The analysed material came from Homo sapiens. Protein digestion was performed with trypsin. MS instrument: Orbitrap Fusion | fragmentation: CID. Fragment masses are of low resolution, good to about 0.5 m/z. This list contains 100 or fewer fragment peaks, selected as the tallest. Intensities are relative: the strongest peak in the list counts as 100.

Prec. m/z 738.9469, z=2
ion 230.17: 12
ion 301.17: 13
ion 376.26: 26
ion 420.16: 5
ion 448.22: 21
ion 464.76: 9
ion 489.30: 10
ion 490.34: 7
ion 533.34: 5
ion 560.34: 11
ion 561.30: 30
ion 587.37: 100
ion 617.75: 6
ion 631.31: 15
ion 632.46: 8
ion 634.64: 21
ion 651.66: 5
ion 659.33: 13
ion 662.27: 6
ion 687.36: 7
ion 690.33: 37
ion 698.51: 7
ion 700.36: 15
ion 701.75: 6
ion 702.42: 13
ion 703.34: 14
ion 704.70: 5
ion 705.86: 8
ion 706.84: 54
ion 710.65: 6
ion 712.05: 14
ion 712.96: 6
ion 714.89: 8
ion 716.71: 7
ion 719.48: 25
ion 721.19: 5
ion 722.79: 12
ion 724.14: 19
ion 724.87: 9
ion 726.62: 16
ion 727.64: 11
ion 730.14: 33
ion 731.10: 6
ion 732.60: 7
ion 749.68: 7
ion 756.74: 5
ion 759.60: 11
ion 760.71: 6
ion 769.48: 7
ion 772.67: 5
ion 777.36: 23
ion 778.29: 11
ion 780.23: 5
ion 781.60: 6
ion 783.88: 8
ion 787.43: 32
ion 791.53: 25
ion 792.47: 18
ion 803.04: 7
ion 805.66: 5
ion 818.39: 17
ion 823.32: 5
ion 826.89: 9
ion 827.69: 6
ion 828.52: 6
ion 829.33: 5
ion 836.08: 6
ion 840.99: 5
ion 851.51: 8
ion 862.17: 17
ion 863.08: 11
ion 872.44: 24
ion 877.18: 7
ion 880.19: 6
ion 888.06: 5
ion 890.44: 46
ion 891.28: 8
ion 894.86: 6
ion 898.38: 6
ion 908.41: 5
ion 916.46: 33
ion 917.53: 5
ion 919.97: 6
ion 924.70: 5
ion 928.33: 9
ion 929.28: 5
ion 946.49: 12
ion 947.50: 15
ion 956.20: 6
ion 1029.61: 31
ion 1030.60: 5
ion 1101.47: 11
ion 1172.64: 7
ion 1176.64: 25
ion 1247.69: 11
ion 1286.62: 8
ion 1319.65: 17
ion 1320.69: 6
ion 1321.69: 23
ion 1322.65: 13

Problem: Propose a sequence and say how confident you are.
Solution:
- [TMT6plex]-AFIESLPNK[TMT6plex] (99%)

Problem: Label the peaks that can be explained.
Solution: [(376.26, "y1"), (587.37, "y3"), (700.36, "y4"), (787.43, "y5"), (916.46, "y6"), (1029.61, "y7"), (1176.64, "y8"), (301.17, "b1"), (448.22, "b2"), (561.30, "b3"), (690.33, "b4"), (777.36, "b5"), (890.44, "b6"), (1101.47, "b8"), (769.48, "y5-H2O"), (898.38, "y6-H2O"), (872.44, "b6-H2O"), (420.16, "a2"), (533.34, "a3"), (730.14, "precursor-H2O^2"), (778.29, "b5 13C"), (891.28, "b6 13C"), (917.53, "y6 13C"), (1030.60, "y7 13C")]

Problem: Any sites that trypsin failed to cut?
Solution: Zero missed sites.

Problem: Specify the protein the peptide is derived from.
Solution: ATP-dependent translocase ABCB1 (ABCB1, P08183), residues 1156 to 1164.

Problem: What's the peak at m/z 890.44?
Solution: m/z 890.44 represents b6, namely the first 6 residues (AFIESL), charge 1+.

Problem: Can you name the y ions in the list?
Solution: y1, y3, y4, y5, y6, y7 and y8.